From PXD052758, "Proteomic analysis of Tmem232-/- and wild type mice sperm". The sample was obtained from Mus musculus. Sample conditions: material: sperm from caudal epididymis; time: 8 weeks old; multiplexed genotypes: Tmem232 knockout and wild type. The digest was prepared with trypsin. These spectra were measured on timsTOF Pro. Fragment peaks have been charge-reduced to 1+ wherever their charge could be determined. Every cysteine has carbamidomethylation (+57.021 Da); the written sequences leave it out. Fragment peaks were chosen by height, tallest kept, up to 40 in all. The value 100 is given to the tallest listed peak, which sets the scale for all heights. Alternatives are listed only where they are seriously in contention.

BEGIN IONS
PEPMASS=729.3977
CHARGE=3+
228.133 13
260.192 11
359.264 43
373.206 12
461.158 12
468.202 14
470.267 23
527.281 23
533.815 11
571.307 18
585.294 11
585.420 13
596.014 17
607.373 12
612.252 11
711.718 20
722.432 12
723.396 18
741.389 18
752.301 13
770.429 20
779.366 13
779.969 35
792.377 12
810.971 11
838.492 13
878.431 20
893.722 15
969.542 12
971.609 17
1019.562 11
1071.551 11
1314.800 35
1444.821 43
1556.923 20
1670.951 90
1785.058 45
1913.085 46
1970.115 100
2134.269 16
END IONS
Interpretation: SEGELNLETLEEKEIIVIK [99%]
Modifications: none; Chemical formula: C96H164N22O35; Calculated monoisotopic mass: 2185.1729 Da; Error: -0.8 ppm; Cleavages seen: 10 of 18
Ions assigned: 228.133 is internal LN | 260.192 is y2 | 359.264 is y3 | 607.373 is y10²⁺ | 612.252 is b6-H2O | 722.432 is y12²⁺ | 723.396 is p-H2O³⁺ | 792.377 is b14-H2O²⁺ | 971.609 is y8 | 1314.800 is y11 | 1556.923 is y13 | 1670.951 is y14 | 1913.085 is y16 | 1970.115 is y17